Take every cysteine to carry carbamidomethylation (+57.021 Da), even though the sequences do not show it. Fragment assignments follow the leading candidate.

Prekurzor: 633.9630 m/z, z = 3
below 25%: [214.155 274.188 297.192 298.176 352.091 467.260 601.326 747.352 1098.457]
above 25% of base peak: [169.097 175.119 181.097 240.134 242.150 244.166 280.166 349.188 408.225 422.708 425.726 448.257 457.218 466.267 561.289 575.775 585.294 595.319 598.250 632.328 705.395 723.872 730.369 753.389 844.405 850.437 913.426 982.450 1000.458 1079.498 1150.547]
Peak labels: 169.097 -> b2 | 240.134 -> internal-PAA | 244.166 -> y2 | 280.166 -> internal-PTV-H2O | 298.176 -> internal-PTV | 349.188 -> b4-H2O | 352.091 -> internal-PSS(ph) | 422.708 -> y8 2+ | 448.257 -> b5-H2O | 457.218 -> y9-H3PO4 2+ | 466.267 -> b5 | 561.289 -> y5 | 598.250 -> y11 2+ | 632.328 -> y6 | 705.395 -> b8 | 747.352 -> y7 | 844.405 -> y8 | 913.426 -> y9-H3PO4 | 1000.458 -> y10-H3PO4
Possible sequences: {"PAPTVPAAPSS(ph)PDATSEPK": "95%"}
Modified residues: phosphorylation on S11
Elemental formula: C79H127N20O32P
Calculated monoisotopic mass: 1898.8663 Da
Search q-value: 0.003
Taxon: Mus musculus
Neutral mass: 1898.867 Da
Order not shown by the fragments: P1-A2, P3-V5, P6-A8, P9-S11, T15-E17, P18-K19

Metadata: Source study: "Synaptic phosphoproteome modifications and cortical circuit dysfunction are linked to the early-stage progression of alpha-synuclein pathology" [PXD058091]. Sample origin: Mus musculus. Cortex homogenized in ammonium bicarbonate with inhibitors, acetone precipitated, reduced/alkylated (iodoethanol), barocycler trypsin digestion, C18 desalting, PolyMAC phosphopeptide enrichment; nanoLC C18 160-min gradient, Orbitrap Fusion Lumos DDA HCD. Protease: trypsin. How were the spectra acquired? On Orbitrap Fusion Lumos, using HCD.